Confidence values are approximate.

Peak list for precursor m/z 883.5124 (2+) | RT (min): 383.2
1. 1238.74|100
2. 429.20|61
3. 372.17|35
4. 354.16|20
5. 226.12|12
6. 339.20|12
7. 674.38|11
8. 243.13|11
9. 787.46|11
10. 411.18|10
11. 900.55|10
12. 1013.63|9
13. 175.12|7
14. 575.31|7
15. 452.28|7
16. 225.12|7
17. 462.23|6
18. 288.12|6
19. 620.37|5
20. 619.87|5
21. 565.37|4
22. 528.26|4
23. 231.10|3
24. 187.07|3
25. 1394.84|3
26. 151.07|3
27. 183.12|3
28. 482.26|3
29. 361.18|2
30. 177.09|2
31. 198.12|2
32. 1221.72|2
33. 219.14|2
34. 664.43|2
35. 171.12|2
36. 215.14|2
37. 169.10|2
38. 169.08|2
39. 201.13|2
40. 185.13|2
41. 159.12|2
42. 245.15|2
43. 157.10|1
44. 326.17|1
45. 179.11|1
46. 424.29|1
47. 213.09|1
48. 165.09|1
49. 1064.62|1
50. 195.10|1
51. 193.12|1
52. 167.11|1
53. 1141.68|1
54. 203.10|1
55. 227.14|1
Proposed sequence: (+27.99)-ITEGVPQLLIVLTADR, probability 85%; alternatively something else, probability 15%
Modifications: formylation on the N-terminus | Formula: C79H136N20O25 | Calculated mass: 1764.9986 Da | Precursor error: +6.6 ppm | Intensity explained: 91% | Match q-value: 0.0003 | Source protein: Collagen alpha-3(VI) chain (COL6A3, P12111) | Residues: 1128-1143 | Precursor neutral mass: 1765.010 Da
Ion assignments: y1 175.12, y3 361.18, y4 462.23, y5 575.31, y6 674.38, y7 787.46, y8 900.55, y9 1013.63, y10 1141.68, y11 1238.74, y11^2 619.87, y13 1394.84, b2 243.13, b3 372.17, b4 429.20, b5 528.26, y11-NH3 1221.72, b2-H2O 225.12, b3-H2O 354.16, b4-H2O 411.18, a2 215.14, internal EG 187.07, internal PQ-CO 198.12, internal TE-H2O 213.09, internal PQ 226.12, internal TE 231.10, internal TEG 288.12, internal PQL 339.20, internal PQLL 452.28, internal PQLLI 565.37, internal PQLLIV 664.43, y11^2 iso1 620.37

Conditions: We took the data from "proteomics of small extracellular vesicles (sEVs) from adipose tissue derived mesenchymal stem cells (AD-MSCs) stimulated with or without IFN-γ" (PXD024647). Origin (species): Homo sapiens. Experimental condition: strain: adipose tissue-derived mesenchymal stem cells (passage 4); material: small extracellular vesicles from culture supernatant; treatment: interferon gamma pre-conditioning; medium: serum-free advanced DMEM with GlutaMAX; time: 48 h conditioning; extract: ultracentrifugation-enriched small extracellular vesicles, tryptic digest. Digestion of the proteins employed trypsin. Spectrometer: Q Exactive HF.